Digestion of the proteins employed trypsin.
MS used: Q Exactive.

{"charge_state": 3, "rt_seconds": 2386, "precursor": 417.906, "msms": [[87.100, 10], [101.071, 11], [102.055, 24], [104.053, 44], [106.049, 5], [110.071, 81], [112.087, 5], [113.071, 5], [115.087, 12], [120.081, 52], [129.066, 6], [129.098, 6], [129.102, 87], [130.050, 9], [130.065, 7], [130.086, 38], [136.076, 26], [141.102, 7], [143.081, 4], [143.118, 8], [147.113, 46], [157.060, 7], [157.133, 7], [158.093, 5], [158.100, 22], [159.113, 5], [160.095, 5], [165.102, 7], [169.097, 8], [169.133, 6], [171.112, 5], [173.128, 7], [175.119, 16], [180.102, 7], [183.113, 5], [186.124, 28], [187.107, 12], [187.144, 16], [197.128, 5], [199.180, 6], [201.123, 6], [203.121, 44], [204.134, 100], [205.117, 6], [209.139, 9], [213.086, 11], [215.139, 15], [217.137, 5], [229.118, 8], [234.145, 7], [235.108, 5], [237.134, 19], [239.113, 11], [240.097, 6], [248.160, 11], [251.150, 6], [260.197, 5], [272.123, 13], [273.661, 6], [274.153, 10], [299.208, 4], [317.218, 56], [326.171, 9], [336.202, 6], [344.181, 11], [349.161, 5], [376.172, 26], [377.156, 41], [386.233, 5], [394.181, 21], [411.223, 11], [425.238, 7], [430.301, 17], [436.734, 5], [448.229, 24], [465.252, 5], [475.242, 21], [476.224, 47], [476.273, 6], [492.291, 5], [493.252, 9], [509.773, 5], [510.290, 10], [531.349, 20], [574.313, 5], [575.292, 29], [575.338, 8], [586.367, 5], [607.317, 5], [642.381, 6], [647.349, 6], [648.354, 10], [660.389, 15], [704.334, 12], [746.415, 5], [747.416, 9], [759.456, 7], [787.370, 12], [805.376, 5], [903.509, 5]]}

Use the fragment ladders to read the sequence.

The precursor appears at m/z 417.906 with charge 3+; its neutral mass is 1250.696 Da.

The y ions, taken from the C-terminus, build up from water plus a proton (19.018):
y1 147.113: +128.095 = K
y2 204.134: +57.021 = G
y3 317.218: +113.084 = L/I
y4 430.301: +113.083 = L/I
y5 531.349: +101.048 = T
y6 660.389: +129.040 = E
y7 759.456: +99.067 = V
Interval from the last y ion to the full peptide (MH+): 492.25 = a gap, not read here

With a proton (1.007) as the starting point, the b ladder from the N-terminus reads:
b(n) 394.181: +393.174 = a gap, not read here
b(n) 493.252: +99.071 = V

Putting the steps together: {393.174}VVETLLGK. This is not a full sequence. I and L are not distinguished.

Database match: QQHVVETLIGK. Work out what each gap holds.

QQH accounts for the 393.174 gap (calc. 393.176).
The peptide's calculated mass is 1250.698 Da.

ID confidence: very strong, 99%
Peak labels:
204.134 y2
129.102 y1-18
110.071 imm(H)
317.218 y3
476.224 b4-17
147.113 y1
377.156 b3-17
130.086 y1-17
575.292 b5-17
186.124 y2-18
376.172 b3-18
102.055 imm(E)
394.181 b3
475.242 b4-18
531.349 y5
237.134 int(HV)
430.301 y4
187.144 int(TL-28)
215.139 int(TL)
660.389 y6
187.107 y2-17
704.334 b6-17
101.071 a1
239.113 b2-18
344.181 int(ETL)
326.171 int(ETL-18)
209.139 int(HV-28)
493.252 b4
229.118 int(VE)
143.118 int(IG-28)
759.456 y7
336.202 int(HVV)
240.097 b2-17
642.381 y6-18
201.123 int(VE-28)
171.112 int(IG)
574.313 b5-18
805.376 b7-17
197.128 int(TL-18)
159.113 y3^2+
299.208 y3-18